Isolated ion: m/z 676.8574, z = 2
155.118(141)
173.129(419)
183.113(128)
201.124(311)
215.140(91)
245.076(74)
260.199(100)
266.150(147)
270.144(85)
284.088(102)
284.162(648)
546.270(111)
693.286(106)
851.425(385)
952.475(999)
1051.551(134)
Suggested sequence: LSTVTGDQQYIK - 90%
Modified residues: none
Monoisotopic mass: 1351.6983 Da
Share of listed intensity explained: 79%
Bonds covered: 5 of 11
Peak annotations:
mz,ion
260.199,y2 +IK
851.425,y7
952.475,y8 +T
1051.551,y9 +V
201.124,b2 +LS
183.113,b2-H2O
284.162,b3-H2O
173.129,a2

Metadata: Experimental condition: organism: Thalassiosira pseudonana; strain: CCMP1335; material: whole cells; treatment: cobalt added (no zinc); time: log phase; medium: EDTA-buffered trace metal seawater medium. Digest: trypsin. Note that the instrument was Q Exactive.